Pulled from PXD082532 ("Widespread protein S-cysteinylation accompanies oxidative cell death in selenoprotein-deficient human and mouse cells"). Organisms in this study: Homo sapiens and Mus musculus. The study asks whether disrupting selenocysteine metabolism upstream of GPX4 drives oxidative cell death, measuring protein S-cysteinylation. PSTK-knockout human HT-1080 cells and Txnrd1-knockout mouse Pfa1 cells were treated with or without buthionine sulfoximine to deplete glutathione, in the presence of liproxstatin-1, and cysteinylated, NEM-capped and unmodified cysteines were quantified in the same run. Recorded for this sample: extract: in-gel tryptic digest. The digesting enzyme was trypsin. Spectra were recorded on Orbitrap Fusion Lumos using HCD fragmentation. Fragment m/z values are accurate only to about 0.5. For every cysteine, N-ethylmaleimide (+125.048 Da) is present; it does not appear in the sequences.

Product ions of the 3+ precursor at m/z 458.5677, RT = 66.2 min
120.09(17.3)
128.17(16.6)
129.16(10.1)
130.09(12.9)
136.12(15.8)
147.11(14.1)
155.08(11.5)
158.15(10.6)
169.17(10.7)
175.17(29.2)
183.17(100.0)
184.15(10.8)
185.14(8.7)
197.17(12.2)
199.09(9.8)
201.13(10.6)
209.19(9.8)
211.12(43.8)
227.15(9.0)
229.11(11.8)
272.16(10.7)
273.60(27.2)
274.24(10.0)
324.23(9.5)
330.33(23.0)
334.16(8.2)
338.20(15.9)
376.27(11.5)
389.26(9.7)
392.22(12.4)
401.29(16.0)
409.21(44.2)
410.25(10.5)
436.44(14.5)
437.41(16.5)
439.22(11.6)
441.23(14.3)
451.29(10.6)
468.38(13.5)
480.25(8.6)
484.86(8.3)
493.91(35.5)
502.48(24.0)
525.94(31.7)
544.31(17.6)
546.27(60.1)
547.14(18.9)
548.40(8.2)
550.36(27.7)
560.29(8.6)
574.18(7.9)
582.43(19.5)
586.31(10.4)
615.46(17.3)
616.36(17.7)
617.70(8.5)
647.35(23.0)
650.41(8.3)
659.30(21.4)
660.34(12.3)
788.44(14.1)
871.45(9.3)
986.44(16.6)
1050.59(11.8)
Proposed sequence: [Delta:H(2)C(2)]-LALDM[Oxidation]EIHAYR
Match confidence: 85%
Other candidates: another sequence or form (confidence 15%)
PTMs: an acetaldehyde adduct on the N-terminus and oxidation on M5 | Theoretical neutral mass: 1372.6809 Da | Mass error: +0.3 ppm | Explained intensity: 50% | Bond coverage: 10 of 10 | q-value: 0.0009 | Neutral mass: 1372.681 Da | Order not fixed by the main ion series: none
Identified fragments:
120.09(17.3) (?)
128.17(16.6) (?)
129.16(10.1) (?)
130.09(12.9) (?)
136.12(15.8) (imm Y)
147.11(14.1) (?)
155.08(11.5) (?)
158.15(10.6) (?)
169.17(10.7) (?)
175.17(29.2) (y1)
183.17(100.0) (a2)
184.15(10.8) (?)
185.14(8.7) (?)
197.17(12.2) (?)
199.09(9.8) (?)
201.13(10.6) (?)
209.19(9.8) (?)
211.12(43.8) (b2)
227.15(9.0) (?)
229.11(11.8) (?)
272.16(10.7) (?)
273.60(27.2) (y4++)
274.24(10.0) (?)
324.23(9.5) (b3)
330.33(23.0) (y5++)
334.16(8.2) (?)
338.20(15.9) (y2)
376.27(11.5) (?)
389.26(9.7) (?)
392.22(12.4) (y3-NH3)
401.29(16.0) (?)
409.21(44.2) (y3)
410.25(10.5) (y3 M+1)
436.44(14.5) (?)
437.41(16.5) (?)
439.22(11.6) (b4)
441.23(14.3) (?)
451.29(10.6) (?)
468.38(13.5) (y7++)
480.25(8.6) (?)
484.86(8.3) (?)
493.91(35.5) (?)
502.48(24.0) (?)
525.94(31.7) (y8++)
544.31(17.6) (?)
546.27(60.1) (y4)
547.14(18.9) (y4 M+1)
548.40(8.2) (?)
550.36(27.7) (?)
560.29(8.6) (?)
574.18(7.9) (y9-NH3++)
582.43(19.5) (y9++)
586.31(10.4) (b5)
615.46(17.3) (?)
616.36(17.7) (?)
617.70(8.5) (y10++)
647.35(23.0) (?)
650.41(8.3) (?)
659.30(21.4) (y5)
660.34(12.3) (?)
788.44(14.1) (y6)
871.45(9.3) (?)
986.44(16.6) (?)
1050.59(11.8) (y8)